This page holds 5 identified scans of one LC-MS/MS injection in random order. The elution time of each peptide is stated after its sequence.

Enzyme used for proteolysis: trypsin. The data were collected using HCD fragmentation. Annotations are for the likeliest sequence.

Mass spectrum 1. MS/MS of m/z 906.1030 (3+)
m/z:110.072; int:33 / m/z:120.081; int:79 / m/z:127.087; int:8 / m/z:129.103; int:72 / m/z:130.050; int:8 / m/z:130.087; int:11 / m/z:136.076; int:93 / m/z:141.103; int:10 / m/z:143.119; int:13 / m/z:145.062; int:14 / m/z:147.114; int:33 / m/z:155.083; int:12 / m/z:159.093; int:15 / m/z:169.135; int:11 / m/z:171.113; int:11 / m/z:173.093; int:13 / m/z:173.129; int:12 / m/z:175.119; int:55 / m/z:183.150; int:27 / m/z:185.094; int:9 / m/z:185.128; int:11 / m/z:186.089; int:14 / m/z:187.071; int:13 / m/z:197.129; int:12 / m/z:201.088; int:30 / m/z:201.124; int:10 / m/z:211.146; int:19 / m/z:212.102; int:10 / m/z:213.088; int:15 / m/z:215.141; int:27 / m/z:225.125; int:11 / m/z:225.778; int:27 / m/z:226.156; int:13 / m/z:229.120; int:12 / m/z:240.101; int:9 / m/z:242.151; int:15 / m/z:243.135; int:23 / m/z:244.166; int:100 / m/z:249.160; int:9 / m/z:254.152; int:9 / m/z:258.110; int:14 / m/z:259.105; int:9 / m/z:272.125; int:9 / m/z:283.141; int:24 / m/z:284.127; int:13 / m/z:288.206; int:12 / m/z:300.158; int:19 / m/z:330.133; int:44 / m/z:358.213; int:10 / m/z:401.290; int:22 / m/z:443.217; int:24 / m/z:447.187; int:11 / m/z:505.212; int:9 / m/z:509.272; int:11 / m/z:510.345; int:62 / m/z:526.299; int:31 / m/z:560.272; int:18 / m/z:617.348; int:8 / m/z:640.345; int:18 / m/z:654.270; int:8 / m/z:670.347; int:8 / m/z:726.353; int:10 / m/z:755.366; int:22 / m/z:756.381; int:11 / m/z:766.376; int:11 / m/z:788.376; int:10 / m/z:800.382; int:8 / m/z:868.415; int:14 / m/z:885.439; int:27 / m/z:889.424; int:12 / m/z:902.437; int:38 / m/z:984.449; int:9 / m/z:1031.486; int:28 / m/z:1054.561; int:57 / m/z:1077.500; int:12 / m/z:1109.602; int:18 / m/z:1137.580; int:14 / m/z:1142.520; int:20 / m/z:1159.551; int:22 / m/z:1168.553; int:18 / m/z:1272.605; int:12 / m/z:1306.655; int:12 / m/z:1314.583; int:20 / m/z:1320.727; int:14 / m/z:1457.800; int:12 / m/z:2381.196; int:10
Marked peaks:
ion	m/z
y1	147.114
y2	244.166
y3	358.213
y5	526.299
y6	640.345
y7	755.366
y8	902.437
y9	1031.486
y10	1159.551
y20 2+	1137.580
b2	201.088
b3	330.133
b4	443.217
b6	670.347
b8	885.439
b11	1168.553
y1-H2O	129.103
y1-NH3	130.087
y2-H2O	226.156
y5-NH3	509.272
y10-NH3	1142.520
b7-H2O	766.376
b8-NH3	868.415
b12-NH3	1314.583
a2	173.093
internal PD-CO	185.094
internal AN	186.089
internal DA	187.071
internal NP	212.102
internal PD	213.088
internal EI-CO	215.141
internal EI-H2O	225.125
internal LQ	242.151
internal EI	243.135
internal QQ[+0.9840]	258.110
internal NPA	283.141
internal PDA	284.127
internal PDAYI	560.272
immonium F	120.081
immonium Y	136.076
Candidate peptides: {"AEEILNNTPDAYILQQ[+0.9840]FDNPANPK": "99%"}
tR = 63.4 min

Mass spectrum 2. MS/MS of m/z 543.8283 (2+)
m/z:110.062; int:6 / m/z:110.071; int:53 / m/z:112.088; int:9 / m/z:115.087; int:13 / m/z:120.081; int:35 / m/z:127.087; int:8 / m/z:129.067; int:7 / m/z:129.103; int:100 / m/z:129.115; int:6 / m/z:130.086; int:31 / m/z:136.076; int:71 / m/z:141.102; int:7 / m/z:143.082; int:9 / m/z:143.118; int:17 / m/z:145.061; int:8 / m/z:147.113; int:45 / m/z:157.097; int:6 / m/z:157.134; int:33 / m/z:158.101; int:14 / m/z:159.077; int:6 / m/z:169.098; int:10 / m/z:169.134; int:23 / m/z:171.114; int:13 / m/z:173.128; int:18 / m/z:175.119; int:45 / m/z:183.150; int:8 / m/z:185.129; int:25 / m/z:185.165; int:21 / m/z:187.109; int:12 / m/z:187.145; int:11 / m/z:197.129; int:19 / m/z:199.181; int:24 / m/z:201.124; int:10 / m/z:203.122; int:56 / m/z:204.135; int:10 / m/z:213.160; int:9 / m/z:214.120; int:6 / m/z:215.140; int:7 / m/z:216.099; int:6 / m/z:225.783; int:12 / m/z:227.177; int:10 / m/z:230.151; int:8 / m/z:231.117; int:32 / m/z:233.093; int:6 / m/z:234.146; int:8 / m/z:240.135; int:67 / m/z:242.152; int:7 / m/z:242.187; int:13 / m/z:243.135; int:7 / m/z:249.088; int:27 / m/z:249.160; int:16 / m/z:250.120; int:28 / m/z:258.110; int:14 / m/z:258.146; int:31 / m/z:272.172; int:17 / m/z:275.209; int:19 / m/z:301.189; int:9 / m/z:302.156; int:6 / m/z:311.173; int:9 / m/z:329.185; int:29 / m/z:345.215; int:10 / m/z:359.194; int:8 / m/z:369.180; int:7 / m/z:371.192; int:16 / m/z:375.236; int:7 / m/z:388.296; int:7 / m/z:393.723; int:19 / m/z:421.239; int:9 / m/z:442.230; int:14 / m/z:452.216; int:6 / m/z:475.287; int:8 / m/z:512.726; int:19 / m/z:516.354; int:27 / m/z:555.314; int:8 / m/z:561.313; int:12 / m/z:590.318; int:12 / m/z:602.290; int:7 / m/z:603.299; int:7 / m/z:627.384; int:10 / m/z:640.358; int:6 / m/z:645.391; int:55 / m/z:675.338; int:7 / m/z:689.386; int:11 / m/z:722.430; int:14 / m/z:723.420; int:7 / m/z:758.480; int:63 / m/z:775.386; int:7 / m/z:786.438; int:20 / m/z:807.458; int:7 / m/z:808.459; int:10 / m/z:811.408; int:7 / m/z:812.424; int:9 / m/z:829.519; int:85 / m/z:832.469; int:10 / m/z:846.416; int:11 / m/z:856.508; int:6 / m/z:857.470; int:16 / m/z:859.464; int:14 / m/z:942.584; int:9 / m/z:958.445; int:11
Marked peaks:
ion	m/z
y1	147.113
y2	275.209
y3	388.296
y5	516.354
y6	645.391
y7	758.480
y8	829.519
b2	145.061
b3	258.146
b4	329.185
y1-H2O	129.103
y1-NH3	130.086
y6-H2O	627.384
b3-H2O	240.135
b4-H2O	311.173
a3	230.151
a4	301.189
internal GAL	242.152
internal EGA	258.110
internal AIEG	371.192
Candidate peptides: {"GSIAIEGALKK": "99%"}
tR = 30.8 min

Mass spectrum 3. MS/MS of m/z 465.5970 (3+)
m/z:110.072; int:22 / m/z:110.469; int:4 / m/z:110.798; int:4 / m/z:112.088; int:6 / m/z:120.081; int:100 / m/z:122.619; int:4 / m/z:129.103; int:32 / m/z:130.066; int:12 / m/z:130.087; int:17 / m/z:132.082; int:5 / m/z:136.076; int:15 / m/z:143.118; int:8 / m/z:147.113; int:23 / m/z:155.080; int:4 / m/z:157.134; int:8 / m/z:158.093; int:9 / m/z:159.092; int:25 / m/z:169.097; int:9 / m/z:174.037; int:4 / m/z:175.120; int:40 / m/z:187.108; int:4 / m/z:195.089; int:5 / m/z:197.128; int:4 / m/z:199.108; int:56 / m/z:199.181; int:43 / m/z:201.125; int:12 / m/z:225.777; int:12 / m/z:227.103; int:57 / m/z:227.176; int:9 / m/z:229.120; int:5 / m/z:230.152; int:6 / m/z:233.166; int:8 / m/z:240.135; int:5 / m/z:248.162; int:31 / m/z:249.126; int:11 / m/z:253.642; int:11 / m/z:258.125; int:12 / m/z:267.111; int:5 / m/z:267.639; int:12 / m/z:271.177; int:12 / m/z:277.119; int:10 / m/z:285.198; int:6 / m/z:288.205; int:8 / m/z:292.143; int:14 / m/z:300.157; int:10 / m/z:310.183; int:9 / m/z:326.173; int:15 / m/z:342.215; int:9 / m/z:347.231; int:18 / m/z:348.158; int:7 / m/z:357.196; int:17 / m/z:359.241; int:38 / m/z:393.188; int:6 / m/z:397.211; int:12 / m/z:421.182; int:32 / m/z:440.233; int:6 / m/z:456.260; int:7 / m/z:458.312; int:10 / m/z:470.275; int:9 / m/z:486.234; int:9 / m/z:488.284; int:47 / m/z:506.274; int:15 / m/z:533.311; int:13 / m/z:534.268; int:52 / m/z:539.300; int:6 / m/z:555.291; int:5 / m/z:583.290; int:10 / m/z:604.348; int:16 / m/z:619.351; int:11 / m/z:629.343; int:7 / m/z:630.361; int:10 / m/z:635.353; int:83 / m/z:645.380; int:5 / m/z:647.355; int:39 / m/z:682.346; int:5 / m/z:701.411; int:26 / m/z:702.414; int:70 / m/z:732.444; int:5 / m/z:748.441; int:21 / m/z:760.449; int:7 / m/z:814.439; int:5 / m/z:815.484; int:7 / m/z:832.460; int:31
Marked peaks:
ion	m/z
y1	175.120
y2	288.205
y3	359.241
y4	488.284
y5	635.353
y6	748.441
b2	155.080
b3	292.143
b4	421.182
b5	534.268
b5 2+	267.639
b6	647.355
y1-NH3	158.093
y2-NH3	271.177
y3-NH3	342.215
y4-H2O	470.275
b6-H2O	629.343
a4	393.188
a5	506.274
internal FEA	348.158
immonium H	110.072
immonium R-NH3	112.088
immonium F	120.081
Candidate peptides: {"PGHELLLFEALR": "99%"}
tR = 51.0 min

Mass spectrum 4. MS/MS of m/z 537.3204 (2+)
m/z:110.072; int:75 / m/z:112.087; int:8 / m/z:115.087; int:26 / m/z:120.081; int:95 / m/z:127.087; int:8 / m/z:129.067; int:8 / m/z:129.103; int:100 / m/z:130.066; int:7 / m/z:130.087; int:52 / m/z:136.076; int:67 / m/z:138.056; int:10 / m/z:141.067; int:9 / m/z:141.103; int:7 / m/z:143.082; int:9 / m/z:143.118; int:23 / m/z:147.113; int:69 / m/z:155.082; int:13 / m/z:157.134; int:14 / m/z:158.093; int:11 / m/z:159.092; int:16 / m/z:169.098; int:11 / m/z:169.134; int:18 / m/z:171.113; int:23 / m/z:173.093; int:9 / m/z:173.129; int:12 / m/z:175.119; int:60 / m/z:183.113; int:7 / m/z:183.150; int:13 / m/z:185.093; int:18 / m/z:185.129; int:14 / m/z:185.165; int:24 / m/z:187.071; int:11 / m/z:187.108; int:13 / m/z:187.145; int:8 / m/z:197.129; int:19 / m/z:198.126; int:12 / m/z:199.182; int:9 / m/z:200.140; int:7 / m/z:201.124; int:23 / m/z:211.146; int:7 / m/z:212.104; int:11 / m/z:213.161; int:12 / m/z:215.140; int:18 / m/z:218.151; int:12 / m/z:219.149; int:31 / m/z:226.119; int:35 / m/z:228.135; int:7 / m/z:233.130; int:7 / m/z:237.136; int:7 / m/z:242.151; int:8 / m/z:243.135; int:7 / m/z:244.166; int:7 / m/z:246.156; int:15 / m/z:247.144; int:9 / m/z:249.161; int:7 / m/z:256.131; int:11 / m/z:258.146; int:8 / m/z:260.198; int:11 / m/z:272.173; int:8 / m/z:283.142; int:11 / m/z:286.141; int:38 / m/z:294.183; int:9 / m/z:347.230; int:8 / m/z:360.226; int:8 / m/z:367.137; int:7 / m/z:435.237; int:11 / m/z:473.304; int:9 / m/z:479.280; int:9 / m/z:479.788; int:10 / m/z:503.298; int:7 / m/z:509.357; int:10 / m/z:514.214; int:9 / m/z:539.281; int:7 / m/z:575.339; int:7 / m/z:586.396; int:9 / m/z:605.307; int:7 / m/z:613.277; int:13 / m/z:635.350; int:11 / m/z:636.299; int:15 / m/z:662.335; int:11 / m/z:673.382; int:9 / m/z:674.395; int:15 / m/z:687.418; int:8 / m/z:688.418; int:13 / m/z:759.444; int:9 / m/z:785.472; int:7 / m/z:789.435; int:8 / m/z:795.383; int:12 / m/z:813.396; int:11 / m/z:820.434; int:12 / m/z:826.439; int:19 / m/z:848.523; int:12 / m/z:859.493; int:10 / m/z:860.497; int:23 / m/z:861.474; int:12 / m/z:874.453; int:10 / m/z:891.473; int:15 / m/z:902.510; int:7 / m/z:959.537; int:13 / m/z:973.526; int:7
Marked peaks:
ion	m/z
y1	147.113
y2	218.151
y4	360.226
y5	473.304
y6	586.396
y8	848.523
b2	226.119
y1-H2O	129.103
y1-NH3	130.087
y2-H2O	200.140
y2-NH3	201.124
a2	198.126
immonium Y	136.076
Candidate peptides: {"PQYVILAAAK": "99%"}
tR = 36.2 min

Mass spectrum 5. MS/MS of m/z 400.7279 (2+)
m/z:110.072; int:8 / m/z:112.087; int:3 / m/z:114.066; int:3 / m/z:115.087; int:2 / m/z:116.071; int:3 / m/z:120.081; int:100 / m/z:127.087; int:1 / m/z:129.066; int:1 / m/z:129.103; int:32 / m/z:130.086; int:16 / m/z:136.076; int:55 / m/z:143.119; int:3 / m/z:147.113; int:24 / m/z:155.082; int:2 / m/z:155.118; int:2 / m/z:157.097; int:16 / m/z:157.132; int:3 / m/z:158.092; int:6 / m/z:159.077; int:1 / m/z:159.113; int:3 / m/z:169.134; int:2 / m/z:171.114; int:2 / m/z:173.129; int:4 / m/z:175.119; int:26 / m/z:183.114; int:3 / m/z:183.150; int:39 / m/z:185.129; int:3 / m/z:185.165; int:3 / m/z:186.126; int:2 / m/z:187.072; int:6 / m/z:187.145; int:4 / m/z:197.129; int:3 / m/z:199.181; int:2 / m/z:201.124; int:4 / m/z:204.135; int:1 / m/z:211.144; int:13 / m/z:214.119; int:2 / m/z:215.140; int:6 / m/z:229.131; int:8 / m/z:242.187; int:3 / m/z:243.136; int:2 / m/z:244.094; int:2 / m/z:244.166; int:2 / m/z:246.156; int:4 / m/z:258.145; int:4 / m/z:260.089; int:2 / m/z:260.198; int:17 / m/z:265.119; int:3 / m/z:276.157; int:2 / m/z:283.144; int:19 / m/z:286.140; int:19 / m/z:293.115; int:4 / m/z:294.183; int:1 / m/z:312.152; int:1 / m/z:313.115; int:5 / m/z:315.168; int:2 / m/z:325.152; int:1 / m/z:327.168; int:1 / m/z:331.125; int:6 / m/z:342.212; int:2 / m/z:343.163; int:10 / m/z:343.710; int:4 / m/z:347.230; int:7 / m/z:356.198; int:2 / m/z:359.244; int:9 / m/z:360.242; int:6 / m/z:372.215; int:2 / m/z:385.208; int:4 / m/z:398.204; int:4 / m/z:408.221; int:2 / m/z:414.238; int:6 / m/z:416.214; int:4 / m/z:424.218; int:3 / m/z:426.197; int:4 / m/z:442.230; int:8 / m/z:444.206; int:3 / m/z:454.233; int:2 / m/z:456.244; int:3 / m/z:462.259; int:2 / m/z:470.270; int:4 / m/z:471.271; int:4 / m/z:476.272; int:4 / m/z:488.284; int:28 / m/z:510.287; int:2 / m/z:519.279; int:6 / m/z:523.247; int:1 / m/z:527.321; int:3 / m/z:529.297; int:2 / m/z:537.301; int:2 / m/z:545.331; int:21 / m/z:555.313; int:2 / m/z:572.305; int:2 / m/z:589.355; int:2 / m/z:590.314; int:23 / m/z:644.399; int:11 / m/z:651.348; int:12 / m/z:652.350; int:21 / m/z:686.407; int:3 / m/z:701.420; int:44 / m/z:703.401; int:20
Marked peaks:
ion	m/z
y1	147.113
y2	260.198
y3	347.230
y4	462.259
y5	519.279
y6	590.314
y7	703.401
b2	211.144
b5	454.233
y1-H2O	129.103
y1-NH3	130.086
y2-H2O	242.187
y6-H2O	572.305
b6-H2O	523.247
a2	183.150
internal AGD	244.094
internal GDS	260.089
internal AGDS	331.125
Candidate peptides: {"PLAGDSIK": "99%"}
tR = 26.3 min